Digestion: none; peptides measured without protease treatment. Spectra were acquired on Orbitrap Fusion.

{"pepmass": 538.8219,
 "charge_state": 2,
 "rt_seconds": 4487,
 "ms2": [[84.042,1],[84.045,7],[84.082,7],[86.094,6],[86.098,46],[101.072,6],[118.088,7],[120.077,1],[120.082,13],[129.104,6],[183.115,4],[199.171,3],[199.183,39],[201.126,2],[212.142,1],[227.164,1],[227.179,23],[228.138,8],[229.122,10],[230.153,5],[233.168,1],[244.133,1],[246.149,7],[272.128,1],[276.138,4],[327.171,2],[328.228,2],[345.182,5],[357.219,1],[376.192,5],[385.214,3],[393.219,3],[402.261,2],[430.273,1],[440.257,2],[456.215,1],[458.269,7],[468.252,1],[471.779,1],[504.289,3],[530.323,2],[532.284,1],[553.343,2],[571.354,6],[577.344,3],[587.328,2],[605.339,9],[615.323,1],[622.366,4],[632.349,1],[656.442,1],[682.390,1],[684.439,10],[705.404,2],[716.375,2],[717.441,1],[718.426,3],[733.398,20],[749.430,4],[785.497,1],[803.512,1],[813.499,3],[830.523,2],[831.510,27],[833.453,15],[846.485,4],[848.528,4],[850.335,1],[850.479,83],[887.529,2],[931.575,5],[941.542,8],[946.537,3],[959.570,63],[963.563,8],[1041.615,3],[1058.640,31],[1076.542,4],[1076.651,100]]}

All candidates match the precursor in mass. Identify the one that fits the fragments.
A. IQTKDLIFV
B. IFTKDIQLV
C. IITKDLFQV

The answer is IITKDLFQV, option C. Matched b and y ions by option: 3 for A, 6 for B and 12 for C.

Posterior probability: 0.99
Peak identities: 1076.651 prec; 850.479 y7; 959.570 b8; 86.098 L/I immonium; 199.183 a2; 831.510 b7; 227.179 b2; 833.453 y7-NH3; 120.082 F immonium; 229.122 y2-NH3; 684.439 b6; 228.138 y2-H2O; 963.563 y8; 118.088 y1; 84.045 Q-NH3 immonium; 84.082 K-NH3 immonium; 246.149 y2; 458.269 int. ITKD; 101.072 Q immonium; 571.354 b5; 345.182 int. TKD; 230.153 int. TK; 931.575 a8; 376.192 y3-NH3; 749.430 y6; 276.138 int. FQ; 393.219 y3; 946.537 y8-NH3; 504.289 int. KDLF; 813.499 b7-H2O; 553.343 b5-H2O; 328.228 b3; 327.171 int. TKD-H2O; 244.133 int. KD; 803.512 a7; 656.442 a6; 471.779 b8-NH3^2; 357.219 int. KDL; 212.142 int. TK-H2O